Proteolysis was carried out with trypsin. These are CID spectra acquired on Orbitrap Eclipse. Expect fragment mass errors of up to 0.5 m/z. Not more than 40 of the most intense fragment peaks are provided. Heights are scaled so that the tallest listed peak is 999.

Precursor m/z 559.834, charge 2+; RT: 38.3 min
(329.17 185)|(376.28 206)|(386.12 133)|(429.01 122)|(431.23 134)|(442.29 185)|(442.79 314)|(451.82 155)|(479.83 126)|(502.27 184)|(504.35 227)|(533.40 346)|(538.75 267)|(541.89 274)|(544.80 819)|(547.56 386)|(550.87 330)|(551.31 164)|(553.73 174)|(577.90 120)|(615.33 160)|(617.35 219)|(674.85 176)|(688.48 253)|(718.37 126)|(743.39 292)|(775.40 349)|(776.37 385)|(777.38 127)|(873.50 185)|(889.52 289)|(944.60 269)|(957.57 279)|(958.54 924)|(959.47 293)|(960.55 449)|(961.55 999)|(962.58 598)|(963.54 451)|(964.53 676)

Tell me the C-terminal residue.
Arginine (R)

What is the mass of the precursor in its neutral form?
Evaluating 2 × (m/z − 1.00728) gives 1117.653 Da.

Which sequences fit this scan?
- [+304.2071]-AQIAGQAR | 0.99

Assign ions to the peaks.
550.87 is p-H2O^2+ | 743.39 is y7 | 944.60 is b7 | 688.48 is b4 | 504.35 is b2 | 617.35 is b3 | 376.28 is b1 | 873.50 is b6 | 502.27 is y5 | 615.33 is y6 | 431.23 is y4